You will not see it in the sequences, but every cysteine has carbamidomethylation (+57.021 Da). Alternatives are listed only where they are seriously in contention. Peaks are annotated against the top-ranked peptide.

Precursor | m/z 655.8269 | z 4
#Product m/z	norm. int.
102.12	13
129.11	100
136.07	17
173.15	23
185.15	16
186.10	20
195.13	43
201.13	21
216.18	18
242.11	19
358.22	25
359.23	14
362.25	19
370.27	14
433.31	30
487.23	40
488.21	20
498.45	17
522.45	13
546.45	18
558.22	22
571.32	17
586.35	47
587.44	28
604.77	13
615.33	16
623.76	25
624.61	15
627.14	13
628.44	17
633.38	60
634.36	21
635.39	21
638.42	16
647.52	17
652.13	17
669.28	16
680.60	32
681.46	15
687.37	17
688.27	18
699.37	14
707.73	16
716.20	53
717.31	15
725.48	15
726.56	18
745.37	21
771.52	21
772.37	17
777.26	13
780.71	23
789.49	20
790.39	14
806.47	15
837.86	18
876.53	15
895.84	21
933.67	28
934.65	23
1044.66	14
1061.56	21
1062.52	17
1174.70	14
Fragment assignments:
129.11: y1-H2O
633.38: y6
716.20: y15++
586.35: b5
195.13: b2
487.23: b4
680.60: y14++
433.31: y4
933.67: y10
358.22: b3
780.71: y16++ or b15++
895.84: y18++
1061.56: y11
634.36: y6 isotope
789.49: y8
362.25: y3
546.45: y5
837.86: y17++
687.37: b6
136.07: imm(Y)
652.13: y13++
1062.52: y11 isotope
876.53: y9
1174.70: y12
Best candidate: GHYEVTGSDDEAGKLQGSGVSLASKK, probability 99%
Modified residues: none | Elemental formula: C110H178N32O42 | Calculated mass: 2619.2776 Da | Precursor error: +0.3 ppm | Matched intensity: 51% | From protein: AHNAK nucleoprotein (Ahnak, E9Q616) | Location: 5600-5625 | Organism: Mus musculus

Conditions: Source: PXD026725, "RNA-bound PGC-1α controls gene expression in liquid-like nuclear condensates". organism=Mus musculus. Proteins were proteolysed with trypsin. Low-resolution MS/MS; allow 0.5 m/z on fragment masses.